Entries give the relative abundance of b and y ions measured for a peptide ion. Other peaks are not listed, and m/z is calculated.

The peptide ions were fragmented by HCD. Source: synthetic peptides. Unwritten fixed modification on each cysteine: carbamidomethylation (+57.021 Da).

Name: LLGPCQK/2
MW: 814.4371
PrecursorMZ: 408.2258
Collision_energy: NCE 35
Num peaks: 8
147.113 70 y1
227.175 9 b2
266.631 13 y4^2
275.171 19 y2
351.684 15 y6^2
532.255 13 y4
589.276 100 y5
702.360 25 y6

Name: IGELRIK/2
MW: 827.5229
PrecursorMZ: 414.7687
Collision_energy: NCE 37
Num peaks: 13
147.113 4 y1
171.113 9 b2
260.197 4 y2
265.195 1 y4^2
300.155 4 b3
329.716 1 y5^2
358.227 4 y6^2
413.239 1 b4
416.298 5 y3
529.382 40 y4
569.341 6 b5
658.425 14 y5
715.446 100 y6

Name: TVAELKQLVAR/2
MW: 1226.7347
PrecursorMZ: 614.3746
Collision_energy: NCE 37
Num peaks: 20
175.119 16 y1
201.123 43 b2
246.156 8 y2
272.160 20 b3
345.224 8 y3
357.735 9 y6^2
401.203 11 b4
414.277 8 y7^2
442.266 1 b8^2
458.309 19 y4
478.798 3 y8^2
514.317 22 y9^2
563.851 7 y10^2
586.367 51 y5
714.462 59 y6
770.441 2 b7
827.546 47 y7
956.589 34 y8
1027.626 100 y9
1126.694 2 y10

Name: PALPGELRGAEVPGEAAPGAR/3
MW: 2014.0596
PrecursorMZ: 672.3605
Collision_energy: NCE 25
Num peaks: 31
169.097 33 b2
175.119 1 y1
200.619 1 y4^2
282.181 29 b3
379.234 1 b4
400.230 3 y4
413.214 23 y9^2
462.749 1 y10^2
471.267 2 y5
542.305 3 y6
546.296 4 b11^2
565.298 1 b6
591.299 1 y13^2
595.830 9 b12^2
644.356 1 b13^2
669.350 1 y14^2
671.347 1 y7
725.892 3 y15^2
728.369 3 y8
737.388 1 b15^2
772.907 2 b16^2
790.413 1 y16^2
808.426 1 b17^2
818.924 4 y17^2
825.421 13 y9
867.450 100 y18^2
923.992 13 y19^2
924.490 11 y10
959.511 7 y20^2
1091.584 1 b11
1190.653 6 b12

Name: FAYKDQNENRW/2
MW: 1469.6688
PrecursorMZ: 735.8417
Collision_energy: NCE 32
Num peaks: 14
205.097 13 y1
219.113 28 b2
475.241 21 y3
545.257 44 y8^2
604.284 11 y4
625.298 16 b5
626.789 59 y9^2
633.797 14 b10^2
662.307 22 y10^2
718.327 28 y5
846.385 51 y6
961.412 100 y7
1089.507 38 y8
1252.571 20 y9

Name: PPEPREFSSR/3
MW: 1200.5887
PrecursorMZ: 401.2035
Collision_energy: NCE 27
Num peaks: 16
175.119 1 y1
195.113 1 b2
262.151 1 y2
289.158 1 b5^2
324.155 3 b3
349.183 1 y3
353.680 1 b6^2
391.201 1 y6^2
439.728 37 y7^2
470.730 1 b8^2
496.251 1 y4
504.249 4 y8^2
514.246 1 b9^2
552.775 100 y9^2
625.294 1 y5
878.448 1 y7

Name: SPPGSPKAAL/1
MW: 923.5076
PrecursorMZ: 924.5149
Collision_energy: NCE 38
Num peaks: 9
185.092 100 b2
282.145 15 b3
339.166 60 b4
402.271 22 y4
426.198 22 b5
499.324 80 y5
740.430 21 y8
793.420 9 b9
837.483 48 y9

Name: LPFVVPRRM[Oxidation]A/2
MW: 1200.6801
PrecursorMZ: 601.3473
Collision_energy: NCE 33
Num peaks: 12
211.144 58 b2
358.213 54 b3
373.211 7 y6^2
457.281 40 b4
483.306 33 b8^2
496.279 16 y8^2
544.805 100 y9^2
556.349 46 b5
556.823 32 b9^2
646.345 18 y5
745.414 12 y6
844.482 13 y7

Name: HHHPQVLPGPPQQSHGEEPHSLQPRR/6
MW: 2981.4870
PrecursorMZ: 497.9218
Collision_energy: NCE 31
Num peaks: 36
175.119 9 y1
275.125 14 b2
298.507 4 y7^3
319.151 50 b5^2
330.858 23 y8^3
335.211 2 y5^2
368.686 72 b6^2
378.727 12 y6^2
412.184 20 b3
425.228 66 b7^2
428.273 3 y3
435.893 3 y11^3
447.257 10 y7^2
473.754 4 b8^2
481.580 20 y12^3
502.265 97 b9^2
510.590 11 y13^3
550.791 2 b10^2
553.277 5 y14^3
560.305 6 y9^2
595.963 4 y15^3
624.826 3 y10^2
628.314 100 y16^3
637.295 6 b5
653.337 31 y11^2
660.665 24 y17^3
679.672 16 y18^3
712.023 6 y19^3
721.866 11 y12^2
736.364 12 b6
765.382 13 y13^2
829.411 14 y14^2
849.448 14 b7
893.441 5 y15^2
941.967 9 y16^2
1003.522 2 b9

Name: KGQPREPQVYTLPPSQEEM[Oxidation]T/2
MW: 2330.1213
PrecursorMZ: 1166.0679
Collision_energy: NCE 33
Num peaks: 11
267.101 19 y2
314.182 9 b3
567.336 10 b5
642.838 5 b11^2
653.245 4 y5
696.379 19 b6
699.380 6 b12^2
837.329 14 y7
921.490 9 b8
934.382 100 y8
1020.559 9 b9

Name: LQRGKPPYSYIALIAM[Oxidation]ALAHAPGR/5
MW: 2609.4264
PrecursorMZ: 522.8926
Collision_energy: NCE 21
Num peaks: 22
329.193 3 y3
337.512 9 y10^3
375.206 15 y11^3
396.727 8 y8^2
412.901 11 y12^3
435.243 7 b11^3
436.580 6 y13^3
458.922 18 b12^3
470.245 24 y9^2
474.275 3 y14^3
496.617 15 b13^3
505.764 100 y10^2
534.312 4 b14^3
562.306 77 y11^2
595.819 27 b10^2
618.848 39 y12^2
630.682 3 b17^3
652.362 26 b11^2
654.366 31 y13^2
687.880 69 b12^2
744.422 71 b13^2
800.964 10 b14^2

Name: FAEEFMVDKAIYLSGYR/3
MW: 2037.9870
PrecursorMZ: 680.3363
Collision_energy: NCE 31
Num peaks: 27
175.119 7 y1
219.113 54 b2
348.155 13 b3
395.204 18 y3
477.198 13 b4
482.236 55 y4
535.803 11 y9^2
584.771 7 b10^2
593.317 7 y10^2
595.320 46 y5
642.851 18 y11^2
708.371 30 y12^2
755.307 4 b6
758.383 100 y6
781.905 47 y13^2
846.427 38 y14^2
854.375 3 b7
871.467 34 y7
910.948 89 y15^2
942.504 38 y8
946.467 68 y16^2
1070.599 14 y9
1097.497 3 b9
1168.534 18 b10
1185.626 24 y10
1281.618 9 b11
1284.695 11 y11

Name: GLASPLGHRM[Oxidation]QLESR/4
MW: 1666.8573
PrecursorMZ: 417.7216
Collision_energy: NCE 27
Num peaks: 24
171.113 15 b2
175.119 1 y1
242.150 2 b3
262.151 7 y2
329.182 1 b4
358.182 1 y8^3
377.189 1 y9^3
391.194 1 y3
414.884 2 y10^3
426.235 18 b5
426.564 5 b12^3
447.235 100 y11^3
468.240 3 y7^2
476.246 25 y12^3
499.925 19 y13^3
504.278 1 y4
536.769 7 y8^2
565.280 42 y9^2
621.822 21 y10^2
632.336 1 y5
639.343 5 b12^2
670.349 40 y11^2
713.865 2 y12^2
779.372 1 y6

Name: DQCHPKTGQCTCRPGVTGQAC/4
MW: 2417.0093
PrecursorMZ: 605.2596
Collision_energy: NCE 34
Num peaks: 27
179.048 100 y1
244.093 9 b2
250.086 24 y2
404.123 6 b3
434.193 1 b7^2
462.703 1 b8^2
526.733 1 b9^2
541.182 9 b4
543.894 1 b13^3
594.268 1 y16^3
595.252 3 b15^3
606.748 1 b10^2
628.275 4 b16^3
657.272 1 b11^2
661.958 6 b17^3
680.965 8 b18^3
723.651 5 b19^3
747.330 1 b20^3
766.330 2 b6
892.375 2 b15^2
924.399 1 b8
941.909 5 b16^2
992.433 2 b17^2
1007.954 1 y18^2
1020.943 7 b18^2
1052.458 1 b9
1084.973 4 b19^2